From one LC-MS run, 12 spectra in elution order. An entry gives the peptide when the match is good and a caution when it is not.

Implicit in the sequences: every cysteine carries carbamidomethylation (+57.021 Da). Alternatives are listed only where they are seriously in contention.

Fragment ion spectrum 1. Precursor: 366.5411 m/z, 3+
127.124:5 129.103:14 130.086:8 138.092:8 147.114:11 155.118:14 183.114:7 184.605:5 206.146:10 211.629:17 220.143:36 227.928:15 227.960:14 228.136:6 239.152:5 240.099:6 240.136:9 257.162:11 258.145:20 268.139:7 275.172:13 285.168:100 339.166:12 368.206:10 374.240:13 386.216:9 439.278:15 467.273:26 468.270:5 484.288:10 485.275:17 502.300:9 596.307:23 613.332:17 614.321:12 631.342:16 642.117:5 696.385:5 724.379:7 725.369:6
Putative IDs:
#1 RQT(-h2o)VEQVQK, probability 0.85
Precursor mass error: +2.3 ppm
Peak assignments:
129.103 y(1)-H2O
130.086 y(1)-NH3
138.092 y(2)(2+)
147.114 y(1)
155.118 internal T(-h2o)V-CO
183.114 internal T(-h2o)V
184.605 b(3)(2+)
228.136 internal QV
257.162 y(2)-H2O
258.145 y(2)-NH3
268.139 b(2)-NH3
275.172 y(2)
285.168 b(2)
368.206 b(3)
374.240 y(3)
439.278 a(4)
467.273 b(4)
484.288 y(4)-H2O
485.275 y(4)-NH3
502.300 y(4)
613.332 y(5)-H2O
614.321 y(5)-NH3
631.342 y(5)
724.379 b(6)

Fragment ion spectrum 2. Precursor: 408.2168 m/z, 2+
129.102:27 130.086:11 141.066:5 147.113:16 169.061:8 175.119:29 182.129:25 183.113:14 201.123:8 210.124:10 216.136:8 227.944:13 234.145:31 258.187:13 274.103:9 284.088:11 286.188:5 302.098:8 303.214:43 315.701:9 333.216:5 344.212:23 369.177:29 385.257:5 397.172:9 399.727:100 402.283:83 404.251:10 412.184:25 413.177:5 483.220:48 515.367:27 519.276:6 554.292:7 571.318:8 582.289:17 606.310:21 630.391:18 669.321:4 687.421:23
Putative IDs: unidentified

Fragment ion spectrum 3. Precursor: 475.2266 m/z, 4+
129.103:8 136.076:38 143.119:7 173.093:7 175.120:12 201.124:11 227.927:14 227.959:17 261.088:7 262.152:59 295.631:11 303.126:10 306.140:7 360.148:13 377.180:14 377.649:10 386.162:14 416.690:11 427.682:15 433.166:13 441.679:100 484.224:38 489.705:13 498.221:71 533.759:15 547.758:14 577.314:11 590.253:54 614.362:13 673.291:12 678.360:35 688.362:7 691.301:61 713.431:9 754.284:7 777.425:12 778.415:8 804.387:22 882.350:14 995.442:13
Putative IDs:
#1 YNHSHDQLVLTGS(-h2o)SDSR, probability 0.40
#2 YNHSHDQLVLTGSS(-h2o)DSR, probability 0.40
Peak assignments (top candidate):
136.076 immonium Y
175.120 y(1)
261.088 b(2)-NH3
262.152 y(2)
295.631 y(6)(2+)
360.148 y(3)-NH3
377.180 y(3)
377.649 b(6)(2+)
433.166 b(7)-NH3(2+)
441.679 b(7)(2+)
489.705 b(8)-NH3(2+)
498.221 b(8)(2+)
547.758 b(9)(2+)
590.253 y(6)
673.291 y(7)-H2O
691.301 y(7)
804.387 y(8)
882.350 b(7)
995.442 b(8)

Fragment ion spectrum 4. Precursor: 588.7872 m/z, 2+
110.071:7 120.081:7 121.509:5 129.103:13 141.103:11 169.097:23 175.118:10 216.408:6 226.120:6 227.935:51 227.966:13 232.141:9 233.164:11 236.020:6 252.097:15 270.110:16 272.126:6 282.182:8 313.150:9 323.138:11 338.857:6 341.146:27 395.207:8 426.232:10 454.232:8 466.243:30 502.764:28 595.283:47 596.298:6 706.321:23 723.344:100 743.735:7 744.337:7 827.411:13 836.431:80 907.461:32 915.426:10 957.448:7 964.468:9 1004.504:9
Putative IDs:
#1 N(deam)GPALQEAYGR, probability 0.99
Precursor mass error: +2.3 ppm
Peak assignments:
141.103 internal PA-CO
169.097 internal PA
175.118 y(1)
226.120 internal GPA
232.141 y(2)
252.097 b(3)-H2O
270.110 b(3)
282.182 internal PAL
313.150 a(4)
323.138 b(4)-H2O
341.146 b(4)
395.207 y(3)
454.232 b(5)
466.243 y(4)
502.764 y(9)(2+)
595.283 y(5)
706.321 y(6)-NH3
723.344 y(6)
836.431 y(7)
907.461 y(8)
1004.504 y(9)

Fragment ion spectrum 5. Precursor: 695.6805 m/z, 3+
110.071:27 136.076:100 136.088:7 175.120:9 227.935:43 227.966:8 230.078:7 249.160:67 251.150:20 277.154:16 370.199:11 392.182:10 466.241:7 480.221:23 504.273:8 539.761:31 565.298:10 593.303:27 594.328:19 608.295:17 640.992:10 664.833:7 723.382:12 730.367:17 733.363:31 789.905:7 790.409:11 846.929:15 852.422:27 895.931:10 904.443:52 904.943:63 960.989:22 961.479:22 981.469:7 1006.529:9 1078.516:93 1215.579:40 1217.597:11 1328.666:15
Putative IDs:
#1 YLDNIHLHPEEEKYQR at M+1, probability 0.99
Peak assignments:
110.071 immonium H
136.076 immonium Y
175.120 y(1)
230.078 internal DN
249.160 a(2)
251.150 internal IH
277.154 b(2)
392.182 b(3)
466.241 y(3)
480.221 internal DNIH
539.761 y(8)(2+)
594.328 y(4)
608.295 y(9)(2+)
640.992 y(15)(3+)
664.833 y(10)(2+)
723.382 y(5)
733.363 y(11)(2+)
789.905 y(12)(2+)
790.409 y(12)(2+) 13C
846.929 y(13)(2+)
852.422 y(6)
895.931 y(14)-NH3(2+)
904.443 y(14)(2+)
904.943 y(14)(2+) 13C
960.989 y(15)(2+)
981.469 y(7)
1006.529 b(8)
1078.516 y(8)
1215.579 y(9)
1328.666 y(10)

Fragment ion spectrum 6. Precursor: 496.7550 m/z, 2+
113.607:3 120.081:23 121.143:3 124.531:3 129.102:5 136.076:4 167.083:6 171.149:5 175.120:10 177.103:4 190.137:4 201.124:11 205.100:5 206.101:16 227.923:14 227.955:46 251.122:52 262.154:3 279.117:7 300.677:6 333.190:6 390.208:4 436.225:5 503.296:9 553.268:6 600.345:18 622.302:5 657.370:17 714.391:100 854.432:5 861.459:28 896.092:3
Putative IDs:
#1 MFGGPGIASR, probability 0.99
Precursor mass error: +4.5 ppm
Peak assignments:
120.081 immonium F
175.120 y(1)
251.122 a(2)
262.154 y(2)
279.117 b(2)
300.677 y(6)(2+)
333.190 y(3)
503.296 y(5)
600.345 y(6)
657.370 y(7)
714.391 y(8)
861.459 y(9)

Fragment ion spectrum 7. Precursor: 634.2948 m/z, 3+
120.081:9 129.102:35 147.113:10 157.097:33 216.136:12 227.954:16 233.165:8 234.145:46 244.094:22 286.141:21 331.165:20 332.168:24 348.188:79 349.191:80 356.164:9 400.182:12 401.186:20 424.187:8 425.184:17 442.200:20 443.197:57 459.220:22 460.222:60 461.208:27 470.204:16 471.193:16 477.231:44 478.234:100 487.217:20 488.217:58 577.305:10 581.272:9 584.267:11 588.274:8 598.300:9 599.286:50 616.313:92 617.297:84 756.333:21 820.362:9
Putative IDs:
#1 IFQGGETPMDYDGGRTR at M+1, probability 0.60
Peak assignments:
120.081 immonium F
233.165 a(2)
461.208 y(8)-H2O(2+)
584.267 y(10)(2+)
756.333 y(14)(2+)
820.362 y(15)(2+)

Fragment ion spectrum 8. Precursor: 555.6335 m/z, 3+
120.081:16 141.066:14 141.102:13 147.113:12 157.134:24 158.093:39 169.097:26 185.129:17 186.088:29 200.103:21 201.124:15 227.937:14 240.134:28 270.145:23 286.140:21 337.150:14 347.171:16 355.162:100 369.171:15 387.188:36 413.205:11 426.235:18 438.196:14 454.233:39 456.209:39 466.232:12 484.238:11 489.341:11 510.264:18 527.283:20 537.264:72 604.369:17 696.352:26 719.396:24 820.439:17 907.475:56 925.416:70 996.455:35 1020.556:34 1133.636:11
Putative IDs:
#1 NAAQFLLSTN(deam)DKTIK, probability 0.99
Precursor mass error: +0.3 ppm
Peak assignments:
120.081 immonium F
147.113 y(1)
158.093 a(2)
186.088 b(2)
347.171 internal AQF
489.341 y(4)
604.369 y(5)
719.396 y(6)
820.439 y(7)
907.475 y(8)
1020.556 y(9)
1133.636 y(10)

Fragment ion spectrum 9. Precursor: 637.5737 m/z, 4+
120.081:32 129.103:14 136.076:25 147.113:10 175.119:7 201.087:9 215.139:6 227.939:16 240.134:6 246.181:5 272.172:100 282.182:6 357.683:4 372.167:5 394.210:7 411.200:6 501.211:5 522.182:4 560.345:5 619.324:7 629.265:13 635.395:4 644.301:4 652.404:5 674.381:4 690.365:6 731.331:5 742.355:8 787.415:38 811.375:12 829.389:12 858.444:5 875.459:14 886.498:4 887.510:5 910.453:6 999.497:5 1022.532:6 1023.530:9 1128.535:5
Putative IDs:
#1 SRAEAESMYQIKYEELQTLAGK at M+2, probability 0.60
Peak assignments:
129.103 y(1)-H2O
136.076 immonium Y
147.113 y(1)
644.301 b(6)
731.331 b(7)

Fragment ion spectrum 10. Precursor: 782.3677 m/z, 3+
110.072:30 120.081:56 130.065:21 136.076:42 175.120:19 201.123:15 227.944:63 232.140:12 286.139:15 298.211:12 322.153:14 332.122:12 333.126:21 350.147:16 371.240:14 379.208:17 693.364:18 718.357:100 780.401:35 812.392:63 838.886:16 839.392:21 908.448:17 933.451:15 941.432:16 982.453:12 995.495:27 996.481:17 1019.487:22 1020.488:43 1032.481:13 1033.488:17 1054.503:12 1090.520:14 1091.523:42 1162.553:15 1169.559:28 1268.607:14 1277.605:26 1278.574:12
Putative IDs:
#1 LSFTSM(ox)GSITSGYSQSSQVFGR at M+2, probability 0.80
#2 LSFTSM(ox)GSITSGYSQ(deam)SSQVFGR at M+1, probability 0.10
Peak assignments (top candidate):
120.081 immonium F
136.076 immonium Y
175.120 y(1)
201.123 b(2)
232.140 y(2)
379.208 y(3)
693.364 y(6)
780.401 y(7)
908.448 y(8)
995.495 y(9)

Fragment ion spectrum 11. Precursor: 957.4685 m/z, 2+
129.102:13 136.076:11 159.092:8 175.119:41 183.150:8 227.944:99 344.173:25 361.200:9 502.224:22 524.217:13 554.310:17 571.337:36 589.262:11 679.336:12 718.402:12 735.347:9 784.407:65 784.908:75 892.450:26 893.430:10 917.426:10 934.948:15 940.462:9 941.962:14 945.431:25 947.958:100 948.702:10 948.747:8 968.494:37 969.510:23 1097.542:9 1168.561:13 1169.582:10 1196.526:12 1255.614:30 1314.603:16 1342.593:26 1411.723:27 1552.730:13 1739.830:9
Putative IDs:
#1 ETDRGVSAEYSFPIWR at M+1, probability 0.99
Peak assignments:
136.076 immonium Y
159.092 immonium W
175.119 y(1)
344.173 y(2)-NH3
361.200 y(2)
502.224 b(4)
554.310 y(4)-NH3
571.337 y(4)
589.262 b(11)-H2O(2+)
718.402 y(5)
784.407 y(13)(2+)
784.908 y(13)(2+) 13C
892.450 y(15)(2+)
945.431 b(9)
947.958 precursor-H2O(2+)
968.494 y(7)
1097.542 y(8)
1255.614 y(10)
1314.603 a(12)
1342.593 b(12)
1411.723 y(12)
1552.730 b(14)

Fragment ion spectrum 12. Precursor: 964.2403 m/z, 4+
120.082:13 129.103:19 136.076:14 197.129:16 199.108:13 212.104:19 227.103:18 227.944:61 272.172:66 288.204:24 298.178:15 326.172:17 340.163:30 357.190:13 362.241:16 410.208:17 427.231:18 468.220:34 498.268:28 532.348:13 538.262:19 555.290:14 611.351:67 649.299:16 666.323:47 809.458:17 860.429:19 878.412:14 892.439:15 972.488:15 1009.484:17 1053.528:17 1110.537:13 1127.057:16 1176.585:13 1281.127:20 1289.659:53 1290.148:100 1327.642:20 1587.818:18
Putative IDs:
#1 VGAAQAIPTPNQQPEVFYNQIFINNEWHDAVSKK, probability 0.90
Precursor mass error: +2.5 ppm
Peak assignments:
120.082 immonium F
129.103 a(2)
136.076 immonium Y
326.172 internal PEV
340.163 internal PNQ
362.241 y(3)
410.208 b(5)-NH3
427.231 b(5)
468.220 internal PNQQ
498.268 b(6)
532.348 y(5)
538.262 internal PTPNQ
611.351 b(7)
666.323 internal PTPNQQ
809.458 b(9)
1053.528 y(17)(2+)
1127.057 y(18)(2+)
1176.585 y(19)(2+)
1281.127 y(21)-NH3(2+)
1289.659 y(21)(2+)
1327.642 y(11)
1587.818 y(13)

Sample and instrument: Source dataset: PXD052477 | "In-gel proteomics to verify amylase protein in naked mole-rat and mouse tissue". Organisms in this study: Mus musculus and Heterocephalus glaber. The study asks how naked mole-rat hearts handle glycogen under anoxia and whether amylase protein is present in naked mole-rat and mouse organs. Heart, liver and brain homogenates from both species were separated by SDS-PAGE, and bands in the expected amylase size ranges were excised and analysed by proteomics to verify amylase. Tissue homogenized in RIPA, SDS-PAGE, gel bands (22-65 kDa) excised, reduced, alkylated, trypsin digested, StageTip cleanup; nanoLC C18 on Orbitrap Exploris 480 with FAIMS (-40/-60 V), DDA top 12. Sample conditions: extract: in-gel tryptic digest. The protease here was trypsin. The spectra come from Orbitrap Exploris 480, and fragmentation was by HCD.